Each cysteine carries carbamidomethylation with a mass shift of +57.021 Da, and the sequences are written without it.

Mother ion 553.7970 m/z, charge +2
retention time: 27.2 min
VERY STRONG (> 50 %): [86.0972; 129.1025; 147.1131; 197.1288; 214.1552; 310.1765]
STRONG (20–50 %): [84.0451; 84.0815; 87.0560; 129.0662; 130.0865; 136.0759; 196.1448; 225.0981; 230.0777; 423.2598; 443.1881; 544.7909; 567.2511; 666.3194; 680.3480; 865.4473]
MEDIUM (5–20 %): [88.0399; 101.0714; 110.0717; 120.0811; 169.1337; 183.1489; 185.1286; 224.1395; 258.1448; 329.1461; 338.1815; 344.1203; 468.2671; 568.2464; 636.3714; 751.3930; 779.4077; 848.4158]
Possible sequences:
1. QINDNVLYK, firm, 99%
Modifications: none | Molecular formula: C49H79N13O16 | Monoisotopic mass: 1105.5768 Da | Precursor mass error: +2.4 ppm | Backbone bonds with an ion: 6 of 8 | Neutral mass: 1105.579 Da | Residues whose order the peaks leave open: Q1-I2, N5-V6
Fragment matches: {"immonium Q-NH3": 84.05, "immonium K-NH3": 84.08, "immonium L/I": 86.10, "immonium N": 87.06, "immonium D": 88.04, "a1": 101.07, "y1-H2O": 129.10, "y1-NH3": 130.09, "immonium Y": 136.08, "y1": 147.11, "a2": 214.16, "b2-H2O": 224.14, "int. ND": 230.08, "y2": 310.18, "int. DNV": 329.15, "b3-H2O": 338.18, "int. NDN": 344.12, "y3": 423.26, "int. NDNV": 443.19, "precursor-H2O(2+)": 544.79, "b5-H2O": 567.25, "y5": 636.37, "b6-H2O": 666.32, "y6": 751.39, "b7-H2O": 779.41, "y7-NH3": 848.42, "y7": 865.45}

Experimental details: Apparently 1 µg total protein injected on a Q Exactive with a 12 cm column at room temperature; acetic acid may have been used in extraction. The peptides result from digestion with trypsin. Precursor fragmentation: HCD.